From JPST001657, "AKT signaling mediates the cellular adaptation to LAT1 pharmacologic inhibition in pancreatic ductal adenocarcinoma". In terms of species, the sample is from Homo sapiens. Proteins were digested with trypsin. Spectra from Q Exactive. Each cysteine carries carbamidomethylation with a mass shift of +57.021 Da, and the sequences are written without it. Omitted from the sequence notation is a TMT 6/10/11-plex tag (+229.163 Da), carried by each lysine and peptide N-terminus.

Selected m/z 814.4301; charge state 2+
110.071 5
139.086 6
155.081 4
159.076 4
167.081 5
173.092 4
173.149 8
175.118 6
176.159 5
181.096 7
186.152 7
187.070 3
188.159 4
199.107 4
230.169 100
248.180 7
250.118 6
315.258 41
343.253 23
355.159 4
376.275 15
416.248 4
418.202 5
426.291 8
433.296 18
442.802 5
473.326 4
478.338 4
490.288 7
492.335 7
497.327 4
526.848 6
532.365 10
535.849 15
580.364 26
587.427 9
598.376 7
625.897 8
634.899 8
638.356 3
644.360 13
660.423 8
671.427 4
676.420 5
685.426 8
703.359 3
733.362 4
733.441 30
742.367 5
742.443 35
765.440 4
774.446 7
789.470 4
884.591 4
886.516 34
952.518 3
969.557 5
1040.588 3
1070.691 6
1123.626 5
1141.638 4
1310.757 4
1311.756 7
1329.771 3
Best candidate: IM(+15.99)AT(+79.97)PEQVGK 99%
Elemental formula: C62[13C]8H121N14[15N]2O23PS; Calculated monoisotopic mass: 1626.8458 Da; Matched intensity: 48%; Cleavages seen: 8 of 9; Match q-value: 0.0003; From protein: X-ray repair cross-complementing protein 6 (XRCC6, P12956); Stretches of unproven order: A3-T4
Annotation: 376.275 y1, 433.296 y2, 532.365 y3, 660.423 y4, 789.470 y5, 886.516 y6, 343.253 b1, 490.288 b2, 969.557 y7-H3PO4, 1040.588 y8-H3PO4, 426.291 b2-CH4SO, 497.327 b3-CH4SO, 644.360 b4-H3PO4, 315.258 a1, 765.440 precursor-H3PO4(2+), 355.159 int. PEQ, 230.169 intact tag